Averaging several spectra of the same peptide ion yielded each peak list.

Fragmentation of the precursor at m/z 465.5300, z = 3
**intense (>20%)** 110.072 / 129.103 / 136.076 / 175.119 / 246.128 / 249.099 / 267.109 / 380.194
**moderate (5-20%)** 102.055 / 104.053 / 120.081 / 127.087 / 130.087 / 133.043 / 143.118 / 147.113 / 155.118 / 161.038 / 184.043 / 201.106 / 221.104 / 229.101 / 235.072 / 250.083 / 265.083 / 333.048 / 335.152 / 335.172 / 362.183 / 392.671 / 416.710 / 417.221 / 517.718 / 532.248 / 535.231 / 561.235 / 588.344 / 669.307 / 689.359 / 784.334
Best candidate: C(cam)ISSYDHDNQR [secure]
Modifications: carbamidomethylation on C1 | Elemental formula: C55H83N19O22S | Theoretical neutral mass: 1393.5681 Da | Bonds covered: 7 of 10 | Protein: Xanthine-guanine phosphoribosyltransferase (gpt, P0A9M5) | Organism: Escherichia coli | Order not fixed by the main ion series: C1-I2, S4-Y5, N9-Q10
Peaks accounted for: 175.119 y1, 417.221 y3, 532.248 y4, 669.307 y5, 784.334 y6, 392.671 y6(2+), 517.718 y8(2+), 561.235 y9(2+), 133.043 a1, 246.128 a2, 110.072 H immonium, 136.076 Y immonium

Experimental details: The biological source of the sample is Escherichia coli. The method of fragmentation was HCD.